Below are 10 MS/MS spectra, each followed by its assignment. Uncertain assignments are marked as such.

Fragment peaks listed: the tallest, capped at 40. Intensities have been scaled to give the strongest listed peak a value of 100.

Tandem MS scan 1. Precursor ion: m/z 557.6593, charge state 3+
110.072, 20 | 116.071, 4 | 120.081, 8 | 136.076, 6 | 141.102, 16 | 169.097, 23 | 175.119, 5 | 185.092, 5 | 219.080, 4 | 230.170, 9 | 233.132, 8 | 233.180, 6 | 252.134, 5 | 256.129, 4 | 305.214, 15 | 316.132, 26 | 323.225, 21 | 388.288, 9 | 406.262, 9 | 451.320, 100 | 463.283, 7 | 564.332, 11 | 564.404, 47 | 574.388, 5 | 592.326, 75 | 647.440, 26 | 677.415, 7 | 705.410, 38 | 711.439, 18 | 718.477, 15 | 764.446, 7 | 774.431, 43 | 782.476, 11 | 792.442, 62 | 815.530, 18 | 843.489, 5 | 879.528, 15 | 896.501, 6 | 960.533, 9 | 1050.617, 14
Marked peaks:
305.214  tag ion
451.320  y1
564.404  y2
647.440  y3-CH4SO
711.439  y3
718.477  y4-CH4SO
782.476  y4
960.533  b6
Match: (tmtpro)-LNELDAM(ox)LK(tmtpro)
Assignment confidence: 0.55

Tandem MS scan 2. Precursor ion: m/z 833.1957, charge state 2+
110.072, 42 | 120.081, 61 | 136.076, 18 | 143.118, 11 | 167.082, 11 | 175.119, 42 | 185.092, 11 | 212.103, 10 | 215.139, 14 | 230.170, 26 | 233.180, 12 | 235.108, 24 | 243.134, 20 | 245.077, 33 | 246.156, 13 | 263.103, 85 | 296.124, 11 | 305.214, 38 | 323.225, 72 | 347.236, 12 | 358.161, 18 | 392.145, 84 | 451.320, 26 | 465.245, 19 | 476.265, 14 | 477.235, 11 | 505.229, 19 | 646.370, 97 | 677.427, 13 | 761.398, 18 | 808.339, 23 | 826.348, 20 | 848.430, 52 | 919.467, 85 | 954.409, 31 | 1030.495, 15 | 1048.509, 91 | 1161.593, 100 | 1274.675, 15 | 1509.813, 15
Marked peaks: nothing assigned
Match: no reliable match

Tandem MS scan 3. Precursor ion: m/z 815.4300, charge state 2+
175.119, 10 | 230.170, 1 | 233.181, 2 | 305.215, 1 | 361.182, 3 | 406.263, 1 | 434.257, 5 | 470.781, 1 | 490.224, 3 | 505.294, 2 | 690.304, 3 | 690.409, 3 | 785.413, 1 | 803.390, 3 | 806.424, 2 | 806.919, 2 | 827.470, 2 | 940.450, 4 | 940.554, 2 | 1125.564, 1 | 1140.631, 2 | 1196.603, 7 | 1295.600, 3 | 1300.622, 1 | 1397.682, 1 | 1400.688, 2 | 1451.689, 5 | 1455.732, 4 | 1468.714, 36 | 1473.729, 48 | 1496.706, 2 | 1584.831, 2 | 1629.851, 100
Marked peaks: nothing assigned
Match: unidentified

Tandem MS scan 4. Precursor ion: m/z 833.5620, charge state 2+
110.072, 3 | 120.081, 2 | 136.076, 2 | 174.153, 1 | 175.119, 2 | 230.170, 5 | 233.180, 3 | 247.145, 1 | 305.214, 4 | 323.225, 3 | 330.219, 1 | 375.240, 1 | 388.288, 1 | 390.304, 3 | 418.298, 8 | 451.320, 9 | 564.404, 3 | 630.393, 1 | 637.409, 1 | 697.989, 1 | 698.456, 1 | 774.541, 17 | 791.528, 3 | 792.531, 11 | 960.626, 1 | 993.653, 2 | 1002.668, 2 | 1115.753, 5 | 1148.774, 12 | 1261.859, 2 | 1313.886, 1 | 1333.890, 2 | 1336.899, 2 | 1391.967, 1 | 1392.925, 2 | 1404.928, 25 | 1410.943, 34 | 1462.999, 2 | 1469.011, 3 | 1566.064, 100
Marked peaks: nothing assigned
Match: unassigned

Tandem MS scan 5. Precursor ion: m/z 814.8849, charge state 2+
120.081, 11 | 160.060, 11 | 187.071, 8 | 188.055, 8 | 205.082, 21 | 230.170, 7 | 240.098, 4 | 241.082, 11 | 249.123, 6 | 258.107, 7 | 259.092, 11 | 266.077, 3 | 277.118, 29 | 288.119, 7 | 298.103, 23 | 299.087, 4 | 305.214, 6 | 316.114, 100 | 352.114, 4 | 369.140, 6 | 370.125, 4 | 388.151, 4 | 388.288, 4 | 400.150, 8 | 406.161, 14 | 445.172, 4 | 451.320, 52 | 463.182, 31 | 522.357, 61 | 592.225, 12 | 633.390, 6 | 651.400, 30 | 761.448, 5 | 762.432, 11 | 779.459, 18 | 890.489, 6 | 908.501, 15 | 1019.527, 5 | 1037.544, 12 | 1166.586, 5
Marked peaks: nothing assigned
Match: no reliable match

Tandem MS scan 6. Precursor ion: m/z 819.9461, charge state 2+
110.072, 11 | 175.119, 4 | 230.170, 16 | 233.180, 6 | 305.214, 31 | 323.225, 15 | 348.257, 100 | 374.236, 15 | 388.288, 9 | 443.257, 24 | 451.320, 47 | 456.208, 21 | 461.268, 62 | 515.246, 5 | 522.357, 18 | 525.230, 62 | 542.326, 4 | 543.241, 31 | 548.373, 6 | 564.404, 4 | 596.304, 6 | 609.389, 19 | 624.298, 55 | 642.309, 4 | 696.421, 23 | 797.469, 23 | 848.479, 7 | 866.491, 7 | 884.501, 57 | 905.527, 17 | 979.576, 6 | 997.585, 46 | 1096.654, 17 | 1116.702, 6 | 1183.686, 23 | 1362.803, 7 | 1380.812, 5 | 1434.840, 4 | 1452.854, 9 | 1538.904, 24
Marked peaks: nothing assigned
Match: unidentified

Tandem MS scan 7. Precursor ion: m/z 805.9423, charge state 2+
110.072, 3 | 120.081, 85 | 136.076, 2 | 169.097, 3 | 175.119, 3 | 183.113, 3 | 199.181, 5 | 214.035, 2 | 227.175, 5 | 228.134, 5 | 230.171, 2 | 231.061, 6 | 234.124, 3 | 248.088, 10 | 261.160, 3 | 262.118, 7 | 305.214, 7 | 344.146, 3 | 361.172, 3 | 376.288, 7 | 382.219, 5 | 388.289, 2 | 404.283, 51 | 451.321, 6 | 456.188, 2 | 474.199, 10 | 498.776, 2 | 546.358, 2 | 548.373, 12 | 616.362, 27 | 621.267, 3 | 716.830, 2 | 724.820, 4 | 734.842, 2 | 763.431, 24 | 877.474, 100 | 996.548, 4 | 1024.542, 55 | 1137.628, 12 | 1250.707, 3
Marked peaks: nothing assigned
Match: no reliable match

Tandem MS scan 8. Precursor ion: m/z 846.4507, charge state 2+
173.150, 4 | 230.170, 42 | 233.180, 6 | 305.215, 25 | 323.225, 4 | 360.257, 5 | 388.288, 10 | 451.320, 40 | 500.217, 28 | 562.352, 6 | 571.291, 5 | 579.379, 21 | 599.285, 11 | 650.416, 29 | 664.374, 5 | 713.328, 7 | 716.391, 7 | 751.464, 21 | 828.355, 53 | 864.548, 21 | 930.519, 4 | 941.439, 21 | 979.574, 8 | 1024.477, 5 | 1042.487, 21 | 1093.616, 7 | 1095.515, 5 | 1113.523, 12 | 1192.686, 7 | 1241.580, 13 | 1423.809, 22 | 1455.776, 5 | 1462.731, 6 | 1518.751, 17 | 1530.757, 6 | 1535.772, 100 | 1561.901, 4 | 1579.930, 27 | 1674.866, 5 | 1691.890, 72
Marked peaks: nothing assigned
Match: none found

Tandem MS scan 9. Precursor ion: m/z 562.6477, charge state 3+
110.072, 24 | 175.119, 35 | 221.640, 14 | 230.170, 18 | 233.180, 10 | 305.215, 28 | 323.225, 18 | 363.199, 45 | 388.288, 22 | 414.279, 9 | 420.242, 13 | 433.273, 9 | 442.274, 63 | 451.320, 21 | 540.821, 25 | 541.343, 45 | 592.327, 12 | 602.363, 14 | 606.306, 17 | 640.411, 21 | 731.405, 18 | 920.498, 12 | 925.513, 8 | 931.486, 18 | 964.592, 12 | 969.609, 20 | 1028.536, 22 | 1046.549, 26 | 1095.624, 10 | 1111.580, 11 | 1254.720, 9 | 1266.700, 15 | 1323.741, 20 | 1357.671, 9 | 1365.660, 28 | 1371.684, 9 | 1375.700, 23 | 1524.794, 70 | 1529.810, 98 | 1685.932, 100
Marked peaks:
175.119  y1
305.215  tag ion
363.199  y3
420.242  b1
540.821  y7 2+
606.306  b3
1095.624  b5
1266.700  y9
1323.741  b7
1685.932  p
Match: (tmtpro)-DADGK(tmtpro)LDSTR
Assignment confidence: 0.65

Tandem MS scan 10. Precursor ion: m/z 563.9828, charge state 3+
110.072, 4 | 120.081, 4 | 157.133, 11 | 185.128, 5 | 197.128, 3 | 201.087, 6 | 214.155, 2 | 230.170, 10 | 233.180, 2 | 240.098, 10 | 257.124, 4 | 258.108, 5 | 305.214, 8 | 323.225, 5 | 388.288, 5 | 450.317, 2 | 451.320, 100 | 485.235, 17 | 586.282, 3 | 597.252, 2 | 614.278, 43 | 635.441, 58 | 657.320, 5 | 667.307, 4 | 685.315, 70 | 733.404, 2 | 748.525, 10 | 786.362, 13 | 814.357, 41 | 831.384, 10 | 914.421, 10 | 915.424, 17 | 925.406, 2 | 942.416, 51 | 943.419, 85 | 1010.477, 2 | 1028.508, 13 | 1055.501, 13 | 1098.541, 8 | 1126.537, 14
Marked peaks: nothing assigned
Match: no reliable match

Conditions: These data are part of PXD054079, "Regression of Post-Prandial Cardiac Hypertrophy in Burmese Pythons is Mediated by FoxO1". Source species: Python bivittatus. The proteins were cleaved with trypsin. Recorded on Q Exactive HF-X. Note that fragments of known charge are reported as if singly charged.